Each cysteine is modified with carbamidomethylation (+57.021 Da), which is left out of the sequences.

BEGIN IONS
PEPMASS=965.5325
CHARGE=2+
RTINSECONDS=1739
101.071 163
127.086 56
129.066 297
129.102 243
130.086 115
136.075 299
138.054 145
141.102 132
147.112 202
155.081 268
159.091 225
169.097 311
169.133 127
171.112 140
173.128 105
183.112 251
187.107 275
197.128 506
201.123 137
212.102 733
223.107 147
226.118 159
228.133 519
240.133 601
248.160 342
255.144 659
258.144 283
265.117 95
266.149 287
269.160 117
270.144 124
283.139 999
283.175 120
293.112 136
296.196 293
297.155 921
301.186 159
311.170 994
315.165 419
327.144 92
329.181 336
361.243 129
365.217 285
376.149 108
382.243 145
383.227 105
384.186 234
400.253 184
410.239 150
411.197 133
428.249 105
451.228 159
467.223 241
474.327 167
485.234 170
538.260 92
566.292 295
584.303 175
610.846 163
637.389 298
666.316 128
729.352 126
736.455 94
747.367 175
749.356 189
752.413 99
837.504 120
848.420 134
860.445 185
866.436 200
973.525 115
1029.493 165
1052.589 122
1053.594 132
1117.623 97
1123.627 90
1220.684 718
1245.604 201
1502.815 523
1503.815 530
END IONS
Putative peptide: GAVSLPGGAPASGATVYLLTK
Assignment confidence: 99%
PTMs: none; Formula: C87H144N22O27; Calculated monoisotopic mass: 1929.0571 Da; Error: -3.5 ppm; Matched intensity: 54%; Bond coverage: 14 of 20; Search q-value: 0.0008; Protein: Cartilage intermediate layer protein (CILP, F7C2J3); Measured neutral mass: 1929.050 Da
Peaks accounted for: a2 = 101.071, b2 = 129.066, y1-H2O = 129.102, y1-NH3 = 130.086, imm(Y) = 136.075, y1 = 147.112, int. PGG = 212.102, int. GAP = 226.118, b3 = 228.133, int. APA = 240.133, y2 = 248.160, int. AVS = 258.144, int. PGGA = 283.139, b4-H2O = 297.155, b4 = 315.165, int. GATV = 329.181, y3 = 361.243, int. PASGA = 384.186, a5 = 400.253, b5-H2O = 410.239, b5 = 428.249, int. PGGAPA = 451.228, y4 = 474.327, int. PASGAT = 485.234, y12²⁺ = 610.846, y5 = 637.389, y6 = 736.455, y7 = 837.504, y10 = 1052.589, y10 iso1 = 1053.594, y11 = 1123.627, y12 = 1220.684, y16 = 1502.815, y16 iso1 = 1503.815

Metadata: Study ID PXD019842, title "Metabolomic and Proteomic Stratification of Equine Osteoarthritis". Sample source (organism): Equus caballus. Recorded for this sample: material: synovial fluid; extract: ProteoMiner depleted. Cleaved with trypsin. Acquisition was done on Q Exactive.